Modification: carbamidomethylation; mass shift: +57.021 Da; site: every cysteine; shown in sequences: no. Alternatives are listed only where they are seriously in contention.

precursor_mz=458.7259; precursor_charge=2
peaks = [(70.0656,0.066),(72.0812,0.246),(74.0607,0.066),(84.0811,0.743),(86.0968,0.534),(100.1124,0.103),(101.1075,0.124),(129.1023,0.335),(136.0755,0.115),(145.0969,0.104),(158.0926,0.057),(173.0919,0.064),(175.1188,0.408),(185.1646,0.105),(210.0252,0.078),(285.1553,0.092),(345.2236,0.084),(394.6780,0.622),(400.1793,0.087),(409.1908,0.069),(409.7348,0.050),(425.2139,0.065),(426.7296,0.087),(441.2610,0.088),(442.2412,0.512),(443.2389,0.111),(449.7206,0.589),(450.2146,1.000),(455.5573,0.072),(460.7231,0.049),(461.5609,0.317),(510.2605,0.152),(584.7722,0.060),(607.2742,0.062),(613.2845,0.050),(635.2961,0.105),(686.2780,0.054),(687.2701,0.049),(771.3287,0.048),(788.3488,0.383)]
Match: no peptide assigned

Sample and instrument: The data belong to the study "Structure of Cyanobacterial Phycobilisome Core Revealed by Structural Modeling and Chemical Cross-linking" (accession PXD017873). This sample is of Synechocystis sp. PCC 6803 substr. GT-S origin. Experimental condition: treatment: BS3 chemical cross-linking. Digestion of the proteins employed trypsin. Instrument for these spectra: Q Exactive HF.